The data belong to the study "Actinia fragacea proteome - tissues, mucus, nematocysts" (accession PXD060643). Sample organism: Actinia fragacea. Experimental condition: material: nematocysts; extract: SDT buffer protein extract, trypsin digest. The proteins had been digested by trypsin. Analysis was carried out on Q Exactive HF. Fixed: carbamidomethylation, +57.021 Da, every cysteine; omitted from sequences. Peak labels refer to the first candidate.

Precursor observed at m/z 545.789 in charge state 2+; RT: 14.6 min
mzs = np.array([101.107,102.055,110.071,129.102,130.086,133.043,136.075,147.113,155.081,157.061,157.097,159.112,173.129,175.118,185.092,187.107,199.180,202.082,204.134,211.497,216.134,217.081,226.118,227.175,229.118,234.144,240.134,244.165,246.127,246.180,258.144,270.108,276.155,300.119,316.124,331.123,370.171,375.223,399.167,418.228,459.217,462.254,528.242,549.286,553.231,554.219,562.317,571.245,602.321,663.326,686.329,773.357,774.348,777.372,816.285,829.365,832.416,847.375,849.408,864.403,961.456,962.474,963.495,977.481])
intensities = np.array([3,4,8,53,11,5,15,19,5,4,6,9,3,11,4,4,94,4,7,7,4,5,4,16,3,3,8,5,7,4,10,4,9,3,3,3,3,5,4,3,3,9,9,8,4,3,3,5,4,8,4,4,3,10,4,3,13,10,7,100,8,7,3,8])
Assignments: y1+ at 147.113; y2+ at 276.155; y3+ at 375.223; y4+ at 462.254; y5+ at 549.286; y6+ at 663.326; y7+ at 777.372; y8+ at 864.403; y9+ at 977.481; b2+ at 227.175; y1-H2O+ at 129.102; y1-NH3+ at 130.086; y2-H2O+ at 258.144; y8-NH3+ at 847.375; a2+ at 199.180; internal SV-CO at 159.112; internal SV at 187.107; internal SN at 202.082; internal VE at 229.118; internal SNN at 316.124; K immonium at 101.107; E immonium at 102.055
Proposed peptide: LISNNSSVEK
How sure: 99%
Modified residues: none
Molecular formula: C45H79N13O18
Backbone bonds with an ion: 9 of 9
Protein match: Actin-like protein 6A (LOC116286846, A0A6P8H1L2)
Location: 379-388
Measured neutral mass: 1089.563 Da
Residues whose order the peaks leave open: none